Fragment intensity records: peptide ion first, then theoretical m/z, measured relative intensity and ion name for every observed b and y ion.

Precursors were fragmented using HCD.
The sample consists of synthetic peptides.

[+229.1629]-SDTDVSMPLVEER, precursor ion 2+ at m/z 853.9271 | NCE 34
Masse 175.119 Int. 50 [y1]; Masse 304.162 Int. 75 [y2]; Masse 317.202 Int. 17 [b1]; Masse 432.229 Int. 75 [b2];
Masse 533.277 Int. 8 [b3]; Masse 648.304 Int. 100 [b4]; Masse 742.409 Int. 33 [y6]; Masse 747.372 Int. 25 [b5];
Masse 834.404 Int. 42 [b6]; Masse 873.450 Int. 8 [y7]; Masse 960.482 Int. 25 [y8]; Masse 965.445 Int. 67 [b7];
Masse 1059.550 Int. 67 [y9]; Masse 1174.577 Int. 8 [y10]; Masse 1175.582 Int. 25 [b9]; Masse 1274.650 Int. 8 [b10];
Masse 1275.625 Int. 50 [y11]; Masse 1390.652 Int. 8 [y12]; Masse 1403.693 Int. 17 [b11]; Masse 1532.735 Int. 8 [b12]

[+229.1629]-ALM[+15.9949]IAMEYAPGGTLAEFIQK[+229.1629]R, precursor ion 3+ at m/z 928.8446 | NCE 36
Masse 175.119 Int. 27 [y1]; Masse 301.207 Int. 29 [b1]; Masse 414.291 Int. 24 [b2]; Masse 460.798 Int. 11 [y5++];
Masse 532.377 Int. 6 [y2]; Masse 560.837 Int. 3 [y7++]; Masse 561.327 Int. 28 [b3]; Masse 617.379 Int. 8 [y8++];
Masse 660.435 Int. 6 [y3]; Masse 674.411 Int. 20 [b4]; Masse 696.414 Int. 6 [y10++]; Masse 724.925 Int. 4 [y11++];
Masse 745.448 Int. 30 [b5]; Masse 773.451 Int. 100 [y12++]; Masse 808.970 Int. 26 [y13++]; Masse 876.488 Int. 19 [b6];
Masse 890.501 Int. 14 [y14++]; Masse 920.588 Int. 14 [y5]; Masse 955.023 Int. 8 [y15++]; Masse 1005.531 Int. 42 [b7];
Masse 1020.543 Int. 10 [y16++]; Masse 1049.630 Int. 12 [y6]; Masse 1056.062 Int. 10 [y17++]; Masse 1112.604 Int. 11 [y18++];
Masse 1120.668 Int. 18 [y7]; Masse 1168.594 Int. 17 [b8]; Masse 1233.752 Int. 8 [y8]; Masse 1239.631 Int. 18 [b9];
Masse 1242.663 Int. 4 [y20++]; Masse 1305.707 Int. 7 [b20++]; Masse 1391.821 Int. 8 [y10]; Masse 1448.842 Int. 7 [y11];
Masse 1545.895 Int. 59 [y12]; Masse 1616.932 Int. 7 [y13]

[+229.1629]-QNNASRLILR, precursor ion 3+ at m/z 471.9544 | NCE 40
Masse 175.119 Int. 100 [y1]; Masse 288.203 Int. 18 [y2]; Masse 335.740 Int. 2 [y5++]; Masse 358.229 Int. 25 [b1];
Masse 379.256 Int. 3 [y6++]; Masse 401.287 Int. 21 [y3]; Masse 414.774 Int. 3 [y7++]; Masse 450.746 Int. 38 [b6++];
Masse 507.288 Int. 18 [b7++]; Masse 514.371 Int. 30 [y4]; Masse 528.817 Int. 8 [y9++]; Masse 563.830 Int. 17 [b8++];
Masse 586.315 Int. 31 [b3]; Masse 620.372 Int. 11 [b9++]; Masse 657.352 Int. 10 [b4]; Masse 744.384 Int. 8 [b5];
Masse 1013.569 Int. 1 [b7]; Masse 1056.627 Int. 3 [y9]

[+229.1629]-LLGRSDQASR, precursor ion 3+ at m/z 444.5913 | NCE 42
Masse 175.119 Int. 70 [y1]; Masse 262.151 Int. 21 [y2]; Masse 333.188 Int. 29 [y3]; Masse 335.234 Int. 16 [b4++];
Masse 343.254 Int. 71 [b1]; Masse 378.750 Int. 3 [b5++]; Masse 436.264 Int. 100 [b6++]; Masse 438.718 Int. 6 [y8++];
Masse 456.338 Int. 33 [b2]; Masse 461.247 Int. 69 [y4]; Masse 495.260 Int. 17 [y9++]; Masse 500.293 Int. 27 [b7++];
Masse 513.360 Int. 22 [b3]; Masse 535.811 Int. 6 [b8++]; Masse 576.274 Int. 15 [y5]; Masse 579.327 Int. 9 [b9++];
Masse 663.306 Int. 27 [y6]; Masse 871.520 Int. 3 [b6]

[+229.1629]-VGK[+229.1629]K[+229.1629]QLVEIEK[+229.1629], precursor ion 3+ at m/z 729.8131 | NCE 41
Masse 329.239 Int. 33 [b1]; Masse 372.263 Int. 3 [b3++]; Masse 376.276 Int. 100 [y1]; Masse 386.260 Int. 7 [b2];
Masse 480.302 Int. 8 [y6++]; Masse 505.318 Int. 43 [y2]; Masse 550.892 Int. 15 [b4++]; Masse 614.921 Int. 69 [b5++];
Masse 618.402 Int. 38 [y3]; Masse 671.463 Int. 55 [b6++]; Masse 720.997 Int. 30 [b7++]; Masse 743.518 Int. 11 [b3];
Masse 747.445 Int. 38 [y4]; Masse 785.518 Int. 55 [b8++]; Masse 842.060 Int. 14 [b9++]; Masse 846.513 Int. 29 [y5];
Masse 906.582 Int. 14 [b10++]; Masse 930.100 Int. 17 [y10++]; Masse 959.597 Int. 16 [y6]; Masse 1087.656 Int. 7 [y7]

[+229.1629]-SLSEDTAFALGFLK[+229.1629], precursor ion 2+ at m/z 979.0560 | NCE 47
Masse 317.202 Int. 100 [b1]; Masse 376.276 Int. 58 [y1]; Masse 430.286 Int. 39 [b2]; Masse 489.360 Int. 19 [y2];
Masse 517.318 Int. 23 [b3]; Masse 636.428 Int. 6 [y3]; Masse 646.361 Int. 15 [b4]; Masse 693.450 Int. 12 [y4];
Masse 761.388 Int. 63 [b5]; Masse 806.534 Int. 5 [y5]; Masse 862.436 Int. 23 [b6]; Masse 877.571 Int. 3 [y6];
Masse 933.473 Int. 24 [b7]; Masse 1080.541 Int. 11 [b8]; Masse 1151.578 Int. 5 [b9]

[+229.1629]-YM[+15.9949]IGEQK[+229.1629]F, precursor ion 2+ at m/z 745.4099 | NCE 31
Masse 393.234 Int. 75 [b1]; Masse 523.344 Int. 28 [y2]; Masse 540.269 Int. 35 [b2]; Masse 651.403 Int. 55 [y3];
Masse 653.353 Int. 20 [b3]; Masse 662.870 Int. 41 [b7++]; Masse 710.374 Int. 8 [b4]; Masse 780.445 Int. 19 [y4];
Masse 837.467 Int. 100 [y5]; Masse 839.417 Int. 21 [b5]; Masse 950.551 Int. 53 [y6]; Masse 967.476 Int. 10 [b6];
Masse 1097.586 Int. 23 [y7]

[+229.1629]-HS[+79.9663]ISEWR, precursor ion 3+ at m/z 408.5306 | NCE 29
Masse 175.119 Int. 14 [y1]; Masse 184.118 Int. 12 [b1++]; Masse 267.617 Int. 10 [b2++]; Masse 289.140 Int. 3 [y4++];
Masse 361.198 Int. 60 [y2]; Masse 367.229 Int. 22 [b1]; Masse 490.241 Int. 25 [y3]; Masse 534.227 Int. 2 [b2];
Masse 577.273 Int. 100 [y4]; Masse 690.357 Int. 4 [y5]

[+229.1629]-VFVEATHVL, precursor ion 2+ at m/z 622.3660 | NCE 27
Masse 231.170 Int. 3 [y2]; Masse 329.239 Int. 2 [b1]; Masse 368.229 Int. 8 [y3]; Masse 469.277 Int. 2 [y4];
Masse 507.285 Int. 100 [b7++]; Masse 540.314 Int. 2 [y5]; Masse 556.819 Int. 72 [b8++]; Masse 575.375 Int. 2 [b3];
Masse 704.418 Int. 4 [b4]; Masse 775.455 Int. 4 [b5]; Masse 876.503 Int. 17 [b6]; Masse 1013.562 Int. 1 [b7]

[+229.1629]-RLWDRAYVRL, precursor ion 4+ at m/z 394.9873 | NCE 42
Masse 132.102 Int. 14 [y1]; Masse 193.639 Int. 55 [b1++]; Masse 194.139 Int. 9 [y3++]; Masse 250.181 Int. 9 [b2++];
Masse 288.203 Int. 17 [y2]; Masse 319.526 Int. 39 [b5+++]; Masse 343.221 Int. 13 [b3++]; Masse 386.271 Int. 12 [b1];
Masse 387.271 Int. 42 [y3]; Masse 389.240 Int. 16 [y6++]; Masse 397.559 Int. 10 [b7+++]; Masse 400.734 Int. 100 [b4++];
Masse 430.582 Int. 6 [b8+++]; Masse 446.754 Int. 14 [y7++]; Masse 478.785 Int. 5 [b5++]; Masse 514.304 Int. 5 [b6++];
Masse 539.793 Int. 47 [y8++]; Masse 550.335 Int. 33 [y4]; Masse 595.835 Int. 5 [b7++]; Masse 596.335 Int. 9 [y9++];
Masse 621.372 Int. 23 [y5]; Masse 645.369 Int. 5 [b8++]; Masse 800.462 Int. 12 [b4]

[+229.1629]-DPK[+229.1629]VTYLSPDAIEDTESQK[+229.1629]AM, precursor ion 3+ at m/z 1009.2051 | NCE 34
Masse 345.197 Int. 64 [b1]; Masse 400.258 Int. 5 [b3++]; Masse 449.792 Int. 11 [b4++]; Masse 500.316 Int. 36 [b5++];
Masse 578.353 Int. 25 [y3]; Masse 581.847 Int. 70 [b6++]; Masse 638.389 Int. 91 [b7++]; Masse 681.905 Int. 95 [b8++];
Masse 706.412 Int. 13 [y4]; Masse 730.432 Int. 2 [b9++]; Masse 787.945 Int. 100 [b10++]; Masse 793.444 Int. 36 [y5];
Masse 799.508 Int. 4 [b3]; Masse 823.464 Int. 53 [b11++]; Masse 832.406 Int. 4 [y13++]; Masse 880.006 Int. 16 [b12++];
Masse 898.576 Int. 5 [b4]; Masse 922.487 Int. 14 [y6]; Masse 944.527 Int. 9 [b13++]; Masse 999.624 Int. 7 [b5];
Masse 1002.041 Int. 13 [b14++]; Masse 1023.534 Int. 25 [y7]; Masse 1052.564 Int. 2 [b15++]; Masse 1117.086 Int. 3 [b16++];
Masse 1138.561 Int. 23 [y8]; Masse 1160.602 Int. 2 [b17++]; Masse 1162.687 Int. 10 [b6]; Masse 1267.604 Int. 33 [y9];
Masse 1275.771 Int. 12 [b7]; Masse 1341.209 Int. 9 [y20++]; Masse 1362.803 Int. 13 [b8]; Masse 1380.688 Int. 10 [y10];
Masse 1451.725 Int. 9 [y11]; Masse 1566.752 Int. 4 [y12]; Masse 1574.883 Int. 3 [b10]; Masse 1663.805 Int. 13 [y13];
Masse 1750.837 Int. 5 [y14]